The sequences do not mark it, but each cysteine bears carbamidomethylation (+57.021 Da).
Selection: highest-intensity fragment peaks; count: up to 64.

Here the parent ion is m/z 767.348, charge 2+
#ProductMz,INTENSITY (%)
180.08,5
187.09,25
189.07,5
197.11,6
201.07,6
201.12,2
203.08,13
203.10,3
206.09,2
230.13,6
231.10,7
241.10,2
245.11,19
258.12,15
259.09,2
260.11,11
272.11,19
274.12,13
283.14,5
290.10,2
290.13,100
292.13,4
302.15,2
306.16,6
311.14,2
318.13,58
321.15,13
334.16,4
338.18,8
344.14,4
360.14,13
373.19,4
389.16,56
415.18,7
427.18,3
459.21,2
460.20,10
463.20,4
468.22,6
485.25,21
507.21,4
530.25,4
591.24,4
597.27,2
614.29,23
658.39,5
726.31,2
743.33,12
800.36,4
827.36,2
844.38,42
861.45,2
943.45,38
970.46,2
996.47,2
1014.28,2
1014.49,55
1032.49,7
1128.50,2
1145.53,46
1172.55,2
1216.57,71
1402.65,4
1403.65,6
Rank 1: MWAMAVTEEFYR
ID confidence: 99%
Elemental formula: C70H100N16O19S2
Monoisotopic mass: 1532.6792 Da
Intensity explained: 81%
Bond coverage: 10 of 11
Neutral mass: 1532.681 Da
Ions assigned:
m/z 201.12: internal VT
m/z 203.08: internal AM
m/z 203.10: internal TE-CO
m/z 230.13: internal WA-CO
m/z 231.10: internal TE
m/z 258.12: internal WA
m/z 259.09: internal EE
m/z 274.12: internal AMA
m/z 283.14: internal FY-CO
m/z 290.13: a(2)
m/z 302.15: internal MAV
m/z 311.14: internal FY
m/z 318.13: b(2)
m/z 321.15: y(2)-NH3
m/z 338.18: y(2)
m/z 360.14: internal TEE
m/z 373.19: internal AMAV
m/z 389.16: b(3)
m/z 459.21: internal VTEE
m/z 460.20: internal WAMA
m/z 468.22: y(3)-NH3
m/z 485.25: y(3)
m/z 507.21: internal TEEF
m/z 591.24: b(5)
m/z 597.27: y(4)-NH3
m/z 614.29: y(4)
m/z 726.31: y(5)-NH3
m/z 743.33: y(5)
m/z 827.36: y(6)-NH3
m/z 844.38: y(6)
m/z 943.45: y(7)
m/z 996.47: y(8)-H2O
m/z 1014.49: y(8)
m/z 1128.50: y(9)-NH3
m/z 1145.53: y(9)
m/z 1216.57: y(10)
m/z 1402.65: y(11)
m/z 1403.65: y(11) iso1

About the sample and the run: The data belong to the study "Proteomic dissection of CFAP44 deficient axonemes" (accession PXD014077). The sample analysed here came from Leishmania mexicana MHOM/GT/2001/U1103. Protease: trypsin. Acquisition: HCD on Q Exactive.